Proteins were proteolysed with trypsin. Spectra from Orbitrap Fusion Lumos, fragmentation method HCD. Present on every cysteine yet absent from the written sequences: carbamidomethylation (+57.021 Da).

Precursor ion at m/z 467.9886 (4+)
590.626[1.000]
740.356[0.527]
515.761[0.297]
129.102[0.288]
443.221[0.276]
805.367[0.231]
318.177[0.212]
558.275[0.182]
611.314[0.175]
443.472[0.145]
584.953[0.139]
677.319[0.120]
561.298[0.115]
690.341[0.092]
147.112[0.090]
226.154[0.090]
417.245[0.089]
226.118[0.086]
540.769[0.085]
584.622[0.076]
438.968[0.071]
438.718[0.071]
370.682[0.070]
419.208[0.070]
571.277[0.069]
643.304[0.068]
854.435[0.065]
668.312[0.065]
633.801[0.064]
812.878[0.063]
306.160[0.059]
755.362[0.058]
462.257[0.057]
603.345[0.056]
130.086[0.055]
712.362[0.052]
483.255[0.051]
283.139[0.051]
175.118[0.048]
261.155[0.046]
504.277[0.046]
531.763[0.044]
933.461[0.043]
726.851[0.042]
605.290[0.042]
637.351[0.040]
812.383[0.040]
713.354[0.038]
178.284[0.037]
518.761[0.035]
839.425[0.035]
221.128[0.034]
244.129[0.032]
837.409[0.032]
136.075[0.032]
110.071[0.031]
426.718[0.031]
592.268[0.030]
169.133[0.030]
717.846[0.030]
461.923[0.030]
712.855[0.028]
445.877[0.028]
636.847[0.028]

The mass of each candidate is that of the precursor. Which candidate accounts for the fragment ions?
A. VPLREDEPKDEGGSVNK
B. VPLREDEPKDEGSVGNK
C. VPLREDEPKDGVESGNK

Best fit: B

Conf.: very strong, 99%
Fragment ions:
129.102  y1-18
130.086  y1-17
147.112  y1
169.133  a2
226.154  internal PK
244.129  y2-17
261.155  y2
318.177  y3
417.245  y4
443.221  y16(4+)
443.472  y16(4+) isotope
504.277  y5
515.761  y10(2+)
558.275  y15(3+)
561.298  y6
571.277  y11-18(2+)
590.626  y16(3+)
611.314  internal PLRED
690.341  y7
717.846  b13-18(2+)
726.851  b13(2+)
740.356  internal PLREDE
805.367  y8
839.425  b7
933.461  y9